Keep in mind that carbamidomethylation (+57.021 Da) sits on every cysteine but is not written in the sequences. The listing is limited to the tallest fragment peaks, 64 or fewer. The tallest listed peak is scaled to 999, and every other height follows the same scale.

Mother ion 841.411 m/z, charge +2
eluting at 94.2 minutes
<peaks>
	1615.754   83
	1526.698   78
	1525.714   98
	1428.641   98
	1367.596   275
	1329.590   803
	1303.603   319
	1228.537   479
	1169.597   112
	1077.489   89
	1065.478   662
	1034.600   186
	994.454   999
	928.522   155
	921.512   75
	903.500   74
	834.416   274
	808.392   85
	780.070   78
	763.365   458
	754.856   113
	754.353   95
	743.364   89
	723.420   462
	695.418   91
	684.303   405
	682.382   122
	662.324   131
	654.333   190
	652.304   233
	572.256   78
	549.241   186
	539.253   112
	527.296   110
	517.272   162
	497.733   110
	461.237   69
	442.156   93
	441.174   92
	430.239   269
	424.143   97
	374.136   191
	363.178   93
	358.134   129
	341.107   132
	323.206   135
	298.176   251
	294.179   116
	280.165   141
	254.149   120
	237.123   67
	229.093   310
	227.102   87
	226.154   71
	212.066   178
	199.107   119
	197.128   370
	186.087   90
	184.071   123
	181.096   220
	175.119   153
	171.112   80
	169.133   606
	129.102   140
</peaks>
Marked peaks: 129.102 [a2], 175.119 [y1], 226.154 [a3], 254.149 [b3], 280.165 [internal PVT-H2O], 298.176 [internal PVT], 363.178 [y3], 461.237 [internal PVTY], 497.733 [y9^2], 549.241 [y5], 662.324 [y6], 754.353 [y14-H2O^2], 754.856 [y14-NH3^2], 763.365 [y7], 834.416 [y8], 994.454 [y9], 1065.478 [y10], 1228.537 [y11], 1329.590 [y12], 1428.641 [y13], 1525.714 [y14]
Interpretation: GVPVTYACATLGEMGR, fairly high
Modifications: only the fixed ones; Calculated monoisotopic mass: 1680.7964 Da; Intensity explained: 44%; Cleavages seen: 12 of 15; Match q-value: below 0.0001; Protein match: Deacetylase (BATR1942_08405, A0ABN3Z9I4); Location: 30-45; Measured neutral mass: 1680.807 Da

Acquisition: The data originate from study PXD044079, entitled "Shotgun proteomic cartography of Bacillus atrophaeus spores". The sample material stems from Bacillus atrophaeus ATCC 9372. Recorded for this sample: strain: ATCC 9372; material: spores; extract: SDS-PAGE single band, trypsin digest. Proteins were cut into peptides with trypsin. The data come from Q Exactive HF.